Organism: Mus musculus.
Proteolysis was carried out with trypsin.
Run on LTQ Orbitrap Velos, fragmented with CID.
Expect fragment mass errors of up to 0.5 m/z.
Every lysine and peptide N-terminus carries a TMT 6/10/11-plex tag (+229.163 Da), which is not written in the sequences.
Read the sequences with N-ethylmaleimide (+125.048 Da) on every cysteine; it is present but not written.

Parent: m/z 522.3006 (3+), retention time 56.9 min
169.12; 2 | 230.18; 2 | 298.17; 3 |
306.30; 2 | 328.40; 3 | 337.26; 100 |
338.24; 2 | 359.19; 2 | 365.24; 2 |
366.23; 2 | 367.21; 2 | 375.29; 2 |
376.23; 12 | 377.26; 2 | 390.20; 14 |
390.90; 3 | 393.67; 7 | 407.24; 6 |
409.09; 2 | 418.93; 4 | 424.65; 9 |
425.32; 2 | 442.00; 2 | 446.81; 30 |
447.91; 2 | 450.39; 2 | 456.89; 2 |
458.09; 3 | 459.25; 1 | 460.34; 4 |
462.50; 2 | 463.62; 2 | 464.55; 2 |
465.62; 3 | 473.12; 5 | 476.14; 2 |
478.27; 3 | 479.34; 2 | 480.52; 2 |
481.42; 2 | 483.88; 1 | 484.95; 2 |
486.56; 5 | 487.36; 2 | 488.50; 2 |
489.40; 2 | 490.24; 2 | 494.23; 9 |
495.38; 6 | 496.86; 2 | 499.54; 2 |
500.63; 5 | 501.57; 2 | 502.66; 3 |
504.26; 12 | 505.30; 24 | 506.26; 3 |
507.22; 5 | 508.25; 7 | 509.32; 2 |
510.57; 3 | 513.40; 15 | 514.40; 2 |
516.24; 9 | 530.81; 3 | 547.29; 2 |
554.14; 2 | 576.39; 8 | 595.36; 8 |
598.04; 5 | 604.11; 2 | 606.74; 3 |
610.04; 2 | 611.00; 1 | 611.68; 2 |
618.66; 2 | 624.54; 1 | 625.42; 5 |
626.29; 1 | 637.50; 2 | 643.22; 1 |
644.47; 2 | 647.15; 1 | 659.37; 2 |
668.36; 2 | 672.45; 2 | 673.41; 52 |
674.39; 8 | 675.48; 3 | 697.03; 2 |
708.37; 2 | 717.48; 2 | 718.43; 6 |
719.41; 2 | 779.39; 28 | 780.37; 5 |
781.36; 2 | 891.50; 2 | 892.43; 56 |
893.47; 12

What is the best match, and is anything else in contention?
EAMFALPAEK
ID confidence: 99%

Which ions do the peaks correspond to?
y1 376.23
y2 505.30
y3 576.39
y4 673.41
y4++ 337.26
b4 708.37
b5 779.39
b5++ 390.20
b6 892.43
b6++ 446.81
b8++ 530.81
y7-NH3++ or y7-H2O++ 494.23
p-H2O+++ 516.24
y1 isotope 377.26
y2 isotope 506.26
y4 isotope 674.39
b5 isotope 780.37
b6 isotope 893.47

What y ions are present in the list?
y1, y2, y3 and y4.

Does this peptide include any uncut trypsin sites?
No.

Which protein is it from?
Disheveled-associated activator of morphogenesis 1 (Daam1, Q8BPM0), residues 72 to 81.